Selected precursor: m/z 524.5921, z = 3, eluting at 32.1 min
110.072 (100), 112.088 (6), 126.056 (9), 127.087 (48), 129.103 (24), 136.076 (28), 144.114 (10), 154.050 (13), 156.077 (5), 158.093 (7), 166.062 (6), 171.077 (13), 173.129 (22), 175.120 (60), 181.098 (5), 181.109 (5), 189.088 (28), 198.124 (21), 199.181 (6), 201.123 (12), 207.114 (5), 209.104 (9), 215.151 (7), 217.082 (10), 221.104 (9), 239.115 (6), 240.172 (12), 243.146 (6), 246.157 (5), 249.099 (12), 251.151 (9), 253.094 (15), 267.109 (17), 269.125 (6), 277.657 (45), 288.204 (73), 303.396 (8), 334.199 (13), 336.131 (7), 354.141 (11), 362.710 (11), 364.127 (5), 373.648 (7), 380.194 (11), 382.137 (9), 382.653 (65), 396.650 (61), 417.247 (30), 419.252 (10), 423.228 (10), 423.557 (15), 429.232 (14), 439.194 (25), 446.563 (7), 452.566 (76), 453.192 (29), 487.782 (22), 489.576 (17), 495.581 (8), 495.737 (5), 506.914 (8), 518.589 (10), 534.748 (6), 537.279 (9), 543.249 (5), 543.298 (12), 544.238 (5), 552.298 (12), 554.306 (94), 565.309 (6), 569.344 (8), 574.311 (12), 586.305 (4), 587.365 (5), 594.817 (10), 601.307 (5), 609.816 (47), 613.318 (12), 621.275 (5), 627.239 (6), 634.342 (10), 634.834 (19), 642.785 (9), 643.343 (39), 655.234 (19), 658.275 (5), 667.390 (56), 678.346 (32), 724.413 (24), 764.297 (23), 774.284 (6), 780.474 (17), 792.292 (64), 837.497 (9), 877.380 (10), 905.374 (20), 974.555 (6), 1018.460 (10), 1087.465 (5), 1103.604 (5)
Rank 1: SEHDEH[+57.0215]LIHEIR
Est. probability: 85%
Monoisotopic mass: 1570.7488 Da | Intensity explained: 61% | Bond coverage: 11 of 11 | Residues whose order the peaks leave open: none
Annotation: H immonium (110.072); R-NH3 immonium (112.088); y1-NH3 (158.093); y1 (175.120); a2 (189.088); b2 (217.082); int. EH-CO (239.115); int. EH-H2O (249.099); int. IH (251.151); int. HD (253.094); int. EH (267.109); y4(2+) (277.657); y2 (288.204); y5(2+) (334.199); b3-H2O (336.131); b3 (354.141); int. EHD-H2O (364.127); int. IHE (380.194); int. EHD (382.137); b6(2+) (396.650); y3 (417.247); y10(3+) (452.566); b7(2+) (453.192); y7(2+) (487.782); y11(3+) (495.581); precursor-H2O(3+) (518.589); y4-NH3 (537.279); y8-H2O(2+) (543.298); y8(2+) (552.298); y4 (554.306); y9-NH3(2+) (601.307); y9(2+) (609.816); b10(2+) (642.785); y5 (667.390); y10(2+) (678.346); a6 (764.297); b6-H2O (774.284); y6 (780.474); b6 (792.292); a7 (877.380); b7 (905.374); y7 (974.555); b8 (1018.460); y8 (1103.604)

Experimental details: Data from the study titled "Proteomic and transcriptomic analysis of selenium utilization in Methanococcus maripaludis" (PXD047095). Sampled organism(s): Methanococcus maripaludis. The study asks which genes and proteins of the methanogenic archaeon Methanococcus maripaludis respond to selenium supply. Five replicate cultures grown with selenite (culture 0) were serially passaged eight times in selenium-free medium (cultures 1 to 8), and the proteome and transcriptome of selenium-adequate and selenium-depleted cells were compared. Selenium sources and putative transporter mutants were further tested with a reporter strain. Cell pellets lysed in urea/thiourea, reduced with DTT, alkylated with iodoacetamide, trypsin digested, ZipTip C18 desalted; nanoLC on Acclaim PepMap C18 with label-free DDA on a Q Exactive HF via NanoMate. Sample conditions: strain: JJ (DSM 2067); genome: CP026606; material: cells; medium: McSe medium. Enzyme used for proteolysis: trypsin. The experiment used HCD for fragmentation.